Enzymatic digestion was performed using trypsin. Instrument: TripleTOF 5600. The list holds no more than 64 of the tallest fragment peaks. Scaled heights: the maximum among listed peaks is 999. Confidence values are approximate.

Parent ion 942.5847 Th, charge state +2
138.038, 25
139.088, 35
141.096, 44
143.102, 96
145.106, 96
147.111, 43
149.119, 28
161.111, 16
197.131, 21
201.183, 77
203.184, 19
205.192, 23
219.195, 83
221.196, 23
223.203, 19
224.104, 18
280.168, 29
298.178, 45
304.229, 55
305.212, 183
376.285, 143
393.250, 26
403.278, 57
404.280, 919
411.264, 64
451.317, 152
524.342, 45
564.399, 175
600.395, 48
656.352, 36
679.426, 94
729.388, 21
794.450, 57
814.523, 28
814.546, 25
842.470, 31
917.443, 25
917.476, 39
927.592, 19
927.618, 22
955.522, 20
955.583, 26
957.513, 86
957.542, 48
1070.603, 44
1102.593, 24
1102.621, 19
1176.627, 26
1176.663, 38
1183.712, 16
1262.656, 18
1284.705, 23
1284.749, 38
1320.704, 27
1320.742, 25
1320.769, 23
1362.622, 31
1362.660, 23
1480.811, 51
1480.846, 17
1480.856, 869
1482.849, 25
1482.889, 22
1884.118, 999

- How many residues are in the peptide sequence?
  11 residues long.

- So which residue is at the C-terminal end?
  K = lysine.

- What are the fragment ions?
  451.317 → y1+ +K[+304.2054]
564.399 → y2+ +I
679.426 → y3+ +D
794.450 → y4+ +D
957.513 → y5+ +Y
1070.603 → y6+ +I
1284.749 → y8+ +TL
1480.856 → y10+ +PV
404.280 → b1+ +[+304.2054]-V
600.395 → b3+ +PV
814.523 → b5+ +TL
927.618 → b6+ +I
1320.742 → b9+ +YDD
376.285 → a1+
1884.118 → precursor+
524.342 → int PVTLI
305.212 → tag ion

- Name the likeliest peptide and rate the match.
  [+304.2054]-VPVTLIYDDIK[+304.2054] - firm

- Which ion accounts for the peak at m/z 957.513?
  Peak m/z 957.513 -> y5+: the last 5 residues (YDDIK), charge 1+.

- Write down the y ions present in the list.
  y1, y2, y3, y4, y5, y6, y8 and y10.

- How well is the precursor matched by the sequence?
  +16.9 ppm, based on a calculated m/z of 942.5687.

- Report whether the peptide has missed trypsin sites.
  There are none.